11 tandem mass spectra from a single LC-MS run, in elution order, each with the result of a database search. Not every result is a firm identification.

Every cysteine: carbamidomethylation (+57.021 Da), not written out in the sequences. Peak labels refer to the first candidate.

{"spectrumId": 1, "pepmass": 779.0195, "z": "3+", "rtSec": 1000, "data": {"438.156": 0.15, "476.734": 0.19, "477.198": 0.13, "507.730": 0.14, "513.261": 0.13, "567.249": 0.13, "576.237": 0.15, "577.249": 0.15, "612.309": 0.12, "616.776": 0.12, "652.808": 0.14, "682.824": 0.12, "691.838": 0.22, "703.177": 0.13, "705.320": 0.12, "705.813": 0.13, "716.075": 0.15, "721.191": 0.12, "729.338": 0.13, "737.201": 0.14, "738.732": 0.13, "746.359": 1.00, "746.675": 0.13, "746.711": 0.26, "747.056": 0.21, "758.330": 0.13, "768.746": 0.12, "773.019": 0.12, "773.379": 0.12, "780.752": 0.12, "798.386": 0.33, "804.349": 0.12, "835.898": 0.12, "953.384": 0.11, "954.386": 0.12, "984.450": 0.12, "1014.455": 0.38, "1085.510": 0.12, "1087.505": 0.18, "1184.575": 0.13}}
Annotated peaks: 746.359 is parent-H3PO4^3 | 1014.455 is y9 | 798.386 is y7 | 691.838 is y13^2 | 476.734 is b8-H3PO4^2 | 576.237 is b9^2 | 438.156 is b3 | 507.730 is y9^2 | 567.249 is b9-H2O^2 | 1184.575 is y11 | 477.198 is b7^2 | 682.824 is y13-H2O^2 | 804.349 is b14-NH3^2 | 954.386 is b7 13C | 616.776 is b10-H2O^2 | 773.019 is parent-H2O^3 | 1085.510 is y10 | 612.309 is b11-H3PO4^2 | 953.384 is b7
Peptide call: RNS[Phospho]RTEEPTVASESVENGHR - uncertain, 60%; RNSRT[Phospho]EEPTVASESVENGHR - outside chance, 30%
These differ only in where the modification sits.
Species: Homo sapiens

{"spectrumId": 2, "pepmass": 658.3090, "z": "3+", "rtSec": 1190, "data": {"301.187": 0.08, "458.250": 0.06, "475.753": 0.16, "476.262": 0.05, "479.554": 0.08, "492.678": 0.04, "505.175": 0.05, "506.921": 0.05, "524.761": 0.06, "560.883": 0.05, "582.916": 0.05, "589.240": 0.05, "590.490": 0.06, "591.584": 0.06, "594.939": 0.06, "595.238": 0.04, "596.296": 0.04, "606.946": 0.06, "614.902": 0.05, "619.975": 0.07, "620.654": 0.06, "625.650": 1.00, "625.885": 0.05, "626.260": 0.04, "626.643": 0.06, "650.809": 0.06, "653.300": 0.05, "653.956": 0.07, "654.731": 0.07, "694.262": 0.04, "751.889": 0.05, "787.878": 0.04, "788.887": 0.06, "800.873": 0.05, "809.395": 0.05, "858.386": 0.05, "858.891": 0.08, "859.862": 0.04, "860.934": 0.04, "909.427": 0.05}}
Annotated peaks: 625.650 is parent-H3PO4^3 | 475.753 is y10^2 | 301.187 is y3 | 858.891 is y16^2 13C | 800.873 is y15^2 | 858.386 is y16^2 | 589.240 is b11^2 | 809.395 is y16-H3PO4^2 | 751.889 is y15-H3PO4^2 | 787.878 is b16-H3PO4^2
Peptide call: GVTDTREPS[Phospho]PGSHSALPGK - favoured, 80%; GVTDT[Phospho]REPSPGSHSALPGK - outside chance, 5%
These differ only in where the modification sits.
Species: Homo sapiens

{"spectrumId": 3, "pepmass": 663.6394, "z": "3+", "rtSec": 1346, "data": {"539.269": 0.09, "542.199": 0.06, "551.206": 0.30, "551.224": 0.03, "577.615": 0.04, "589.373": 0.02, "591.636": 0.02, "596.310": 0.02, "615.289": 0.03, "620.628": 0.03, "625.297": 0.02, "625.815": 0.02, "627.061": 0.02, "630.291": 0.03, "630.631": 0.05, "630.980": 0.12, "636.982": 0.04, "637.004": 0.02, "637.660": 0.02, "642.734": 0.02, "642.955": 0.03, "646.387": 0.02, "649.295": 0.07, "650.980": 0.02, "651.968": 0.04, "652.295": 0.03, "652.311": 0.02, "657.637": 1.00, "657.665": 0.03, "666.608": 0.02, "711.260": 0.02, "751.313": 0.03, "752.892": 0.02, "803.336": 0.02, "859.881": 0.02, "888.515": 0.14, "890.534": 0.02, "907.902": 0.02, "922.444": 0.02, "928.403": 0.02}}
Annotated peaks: 657.637 is parent-H2O^3 | 551.206 is b8^2 | 888.515 is y8 | 630.980 is parent-H3PO4^3 | 539.269 is y13^3 | 542.199 is b8-H2O^2 | 577.615 is y14^3 | 620.628 is y15^3 | 907.902 is b15^2 | 589.373 is y5
Peptide call: EEDGRY[Phospho]RDPTTVTTLR - uncertain, 60%

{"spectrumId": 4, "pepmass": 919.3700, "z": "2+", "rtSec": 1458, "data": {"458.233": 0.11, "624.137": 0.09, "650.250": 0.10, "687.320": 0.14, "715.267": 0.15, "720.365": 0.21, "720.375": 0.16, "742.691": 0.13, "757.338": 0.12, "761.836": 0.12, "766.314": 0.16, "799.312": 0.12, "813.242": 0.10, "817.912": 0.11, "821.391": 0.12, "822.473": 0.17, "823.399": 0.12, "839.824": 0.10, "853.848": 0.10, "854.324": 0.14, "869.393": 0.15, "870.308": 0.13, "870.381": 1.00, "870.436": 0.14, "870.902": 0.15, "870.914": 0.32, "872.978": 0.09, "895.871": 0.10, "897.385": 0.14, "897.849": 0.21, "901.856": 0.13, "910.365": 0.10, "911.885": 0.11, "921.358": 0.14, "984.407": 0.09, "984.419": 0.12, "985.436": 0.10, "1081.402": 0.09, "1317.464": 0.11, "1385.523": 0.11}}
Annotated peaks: 870.381 is parent-H3PO4^2 | 720.365 is y6 | 854.324 is b6 | 687.320 is b5 | 984.419 is y8 | 910.365 is parent-H2O^2
Peptide call: RSQWES[Phospho]PS[Phospho]PTPSYR - uncertain, 50%

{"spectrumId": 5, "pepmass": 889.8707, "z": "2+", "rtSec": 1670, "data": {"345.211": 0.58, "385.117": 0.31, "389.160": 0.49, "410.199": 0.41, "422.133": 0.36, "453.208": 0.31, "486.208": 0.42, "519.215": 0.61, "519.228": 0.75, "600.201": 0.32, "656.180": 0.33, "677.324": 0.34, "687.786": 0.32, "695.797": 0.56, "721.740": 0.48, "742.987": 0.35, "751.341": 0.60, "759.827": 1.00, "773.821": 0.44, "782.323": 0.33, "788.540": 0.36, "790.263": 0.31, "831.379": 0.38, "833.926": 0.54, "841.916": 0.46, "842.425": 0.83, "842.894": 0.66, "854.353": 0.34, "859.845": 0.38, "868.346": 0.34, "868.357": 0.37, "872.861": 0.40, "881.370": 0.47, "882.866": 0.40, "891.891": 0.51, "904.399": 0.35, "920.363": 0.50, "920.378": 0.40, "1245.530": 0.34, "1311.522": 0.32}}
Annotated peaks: 759.827 is y12^2 | 695.797 is y11^2 | 920.363 is y6 | 790.263 is y5-NH3
Peptide call: EMQDVQGALQCY[Phospho]TR - uncertain, 50%; EMQDVQGALQCYT[Phospho]R - outside chance, 10%
These differ only in where the modification sits.

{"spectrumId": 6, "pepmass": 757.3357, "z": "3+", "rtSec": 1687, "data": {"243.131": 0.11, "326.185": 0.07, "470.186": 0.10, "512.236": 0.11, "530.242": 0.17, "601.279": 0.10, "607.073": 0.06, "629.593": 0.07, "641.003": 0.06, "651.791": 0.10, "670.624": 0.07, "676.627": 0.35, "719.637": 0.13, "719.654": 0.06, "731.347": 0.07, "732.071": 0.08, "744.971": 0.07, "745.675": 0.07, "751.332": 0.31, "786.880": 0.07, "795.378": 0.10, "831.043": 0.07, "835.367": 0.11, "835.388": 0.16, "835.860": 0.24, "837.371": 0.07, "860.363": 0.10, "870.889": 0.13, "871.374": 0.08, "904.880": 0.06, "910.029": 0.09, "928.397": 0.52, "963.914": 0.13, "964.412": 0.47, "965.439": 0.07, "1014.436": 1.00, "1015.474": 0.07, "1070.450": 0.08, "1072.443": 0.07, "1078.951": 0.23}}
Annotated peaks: 1014.436 is y16^2 | 928.397 is y14^2 | 676.627 is y16^3 | 751.332 is parent-H2O^3 | 1078.951 is y17^2 | 530.242 is b5 | 870.889 is y13^2 | 963.914 is y15^2 | 719.637 is y17^3 | 243.131 is b2 | 512.236 is b5-H2O | 835.367 is y12^2 | 601.279 is b6 | 860.363 is y6 | 1070.450 is y17-NH3^2
Peptide call: LETADAPARLEY[Phospho]Y[Phospho]ENARK - probable, 90%
Species: Homo sapiens
Residues whose order the peaks leave open: P7-Y12, Y13-K18

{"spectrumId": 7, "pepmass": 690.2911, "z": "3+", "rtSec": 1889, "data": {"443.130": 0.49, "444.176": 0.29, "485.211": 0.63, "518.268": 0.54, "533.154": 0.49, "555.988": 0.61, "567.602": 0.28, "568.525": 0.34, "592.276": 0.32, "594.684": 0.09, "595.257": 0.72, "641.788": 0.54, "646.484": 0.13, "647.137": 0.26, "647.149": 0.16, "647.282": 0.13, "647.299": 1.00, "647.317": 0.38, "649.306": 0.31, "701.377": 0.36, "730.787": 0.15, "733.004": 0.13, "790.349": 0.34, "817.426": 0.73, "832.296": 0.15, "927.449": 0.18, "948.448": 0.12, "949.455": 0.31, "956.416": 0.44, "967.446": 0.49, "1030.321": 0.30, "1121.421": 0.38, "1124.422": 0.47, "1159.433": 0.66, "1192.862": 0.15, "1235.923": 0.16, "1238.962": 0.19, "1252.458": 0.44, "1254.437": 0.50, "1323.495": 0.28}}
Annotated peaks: 817.426 is y8 | 518.268 is y5 | 1252.458 is b10 | 647.317 is y6 | 1121.421 is b9 | 444.176 is int. DAEQ | 1323.495 is b11 | 730.787 is y13-NH3^2 | 948.448 is y9
Peptide call: YLDAEQSY[Phospho]AMAVEAGQSR - favoured, 75%; Y[Phospho]LDAEQSYAMAVEAGQSR - outside chance, 10%
These differ only in where the modification sits.
Species: Homo sapiens

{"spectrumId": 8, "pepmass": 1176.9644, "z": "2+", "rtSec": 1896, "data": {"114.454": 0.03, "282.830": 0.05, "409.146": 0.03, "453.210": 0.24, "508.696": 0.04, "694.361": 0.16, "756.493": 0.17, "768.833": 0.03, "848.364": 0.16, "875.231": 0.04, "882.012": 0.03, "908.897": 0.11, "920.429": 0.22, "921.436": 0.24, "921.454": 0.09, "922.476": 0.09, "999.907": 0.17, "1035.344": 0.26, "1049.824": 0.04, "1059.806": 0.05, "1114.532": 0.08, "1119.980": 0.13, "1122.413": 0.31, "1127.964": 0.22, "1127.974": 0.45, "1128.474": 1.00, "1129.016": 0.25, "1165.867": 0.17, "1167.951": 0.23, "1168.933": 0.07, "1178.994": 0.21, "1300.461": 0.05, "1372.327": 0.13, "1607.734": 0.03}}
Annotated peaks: 1128.474 is parent-H3PO4^2 13C | 1127.974 is parent-H3PO4^2 | 921.436 is y7 13C | 453.210 is y3 | 1167.951 is parent-H2O^2 | 920.429 is y7 | 694.361 is y5 | 1300.461 is b11-H2O | 1607.734 is y13
Peptide call: ENSGDY[Phospho]ISENEDPELQDYR - uncertain, 50%; ENSGDYIS[Phospho]ENEDPELQDYR - outside chance, 5%
These differ only in where the modification sits.

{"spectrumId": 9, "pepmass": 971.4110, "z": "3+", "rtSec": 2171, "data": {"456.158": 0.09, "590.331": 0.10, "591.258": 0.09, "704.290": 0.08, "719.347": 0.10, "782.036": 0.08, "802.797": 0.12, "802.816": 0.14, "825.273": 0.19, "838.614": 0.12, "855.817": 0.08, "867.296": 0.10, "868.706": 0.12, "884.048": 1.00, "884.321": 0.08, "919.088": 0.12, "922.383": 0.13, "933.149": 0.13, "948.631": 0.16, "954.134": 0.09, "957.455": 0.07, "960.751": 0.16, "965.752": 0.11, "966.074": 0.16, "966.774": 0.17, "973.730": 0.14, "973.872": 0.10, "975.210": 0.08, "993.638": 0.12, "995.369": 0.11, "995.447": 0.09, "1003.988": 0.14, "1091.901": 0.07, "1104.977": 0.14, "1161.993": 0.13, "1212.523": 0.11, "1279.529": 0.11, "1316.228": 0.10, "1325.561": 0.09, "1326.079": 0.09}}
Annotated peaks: 884.048 is y23^3 | 1104.977 is y19^2 | 1161.993 is y20^2 | 1212.523 is y21^2 | 590.331 is y11^2 | 867.296 is b14^2 | 1325.561 is y23^2 | 704.290 is b6
Peptide call: FDPETNSDDACTY[Phospho]HPGVPVFHDALK - uncertain, 60%

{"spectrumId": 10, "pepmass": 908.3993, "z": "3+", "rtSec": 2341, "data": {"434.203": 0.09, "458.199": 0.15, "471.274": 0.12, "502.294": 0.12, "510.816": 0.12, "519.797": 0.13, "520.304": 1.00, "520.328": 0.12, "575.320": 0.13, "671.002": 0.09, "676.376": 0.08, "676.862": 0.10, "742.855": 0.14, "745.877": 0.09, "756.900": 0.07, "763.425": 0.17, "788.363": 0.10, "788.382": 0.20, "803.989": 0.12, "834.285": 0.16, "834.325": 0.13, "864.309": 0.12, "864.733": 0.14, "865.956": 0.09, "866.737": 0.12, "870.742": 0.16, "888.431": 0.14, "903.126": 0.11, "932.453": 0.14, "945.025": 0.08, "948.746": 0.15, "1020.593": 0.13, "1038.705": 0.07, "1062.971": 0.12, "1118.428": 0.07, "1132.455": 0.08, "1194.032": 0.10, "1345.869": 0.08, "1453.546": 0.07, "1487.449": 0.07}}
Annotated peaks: 788.382 is y14^2 | 888.431 is y16^2 | 575.320 is y10-H2O^2 | 519.797 is y9^2 | 1020.593 is y9-H2O | 471.274 is y8^2 | 502.294 is y4 | 676.376 is y12^2
Peptide call: VDENENCSSLGS[Phospho]PSEPPQTLDLVR - favoured, 65%; VDENENCSS[Phospho]LGSPSEPPQTLDLVR - outside chance, 10%; VDENENCSSLGSPS[Phospho]EPPQTLDLVR - outside chance, 5%; VDENENCS[Phospho]SLGSPSEPPQTLDLVR - outside chance, 5%
These differ only in where the modification sits.
Species: Homo sapiens

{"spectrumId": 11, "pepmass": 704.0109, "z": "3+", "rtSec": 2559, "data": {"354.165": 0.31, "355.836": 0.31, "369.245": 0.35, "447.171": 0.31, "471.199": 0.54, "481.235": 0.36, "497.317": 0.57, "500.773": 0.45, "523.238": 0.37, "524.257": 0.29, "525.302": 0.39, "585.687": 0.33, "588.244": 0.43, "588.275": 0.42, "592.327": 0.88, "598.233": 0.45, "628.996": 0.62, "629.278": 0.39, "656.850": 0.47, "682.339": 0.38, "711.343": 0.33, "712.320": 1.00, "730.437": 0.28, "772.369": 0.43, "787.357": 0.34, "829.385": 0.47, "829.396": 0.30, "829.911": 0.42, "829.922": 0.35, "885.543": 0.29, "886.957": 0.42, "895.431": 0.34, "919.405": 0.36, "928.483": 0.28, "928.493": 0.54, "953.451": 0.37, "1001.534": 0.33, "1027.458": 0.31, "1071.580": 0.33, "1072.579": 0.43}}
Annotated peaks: 592.327 is y13-H3PO4^2 | 928.493 is y10-H3PO4 | 656.850 is y14-H3PO4^2 | 682.339 is b7-H2O | 895.431 is y9 | 711.343 is y7 | 829.396 is b8
Peptide call: GAILSEEELAAMSPT[Phospho]AAAVAK - uncertain, 55%; GAILSEEELAAMS[Phospho]PTAAAVAK - outside chance, 30%
These differ only in where the modification sits.
Species: Homo sapiens

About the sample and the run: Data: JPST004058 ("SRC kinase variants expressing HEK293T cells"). The biological material was derived from Homo sapiens. Protease for the digest: trypsin.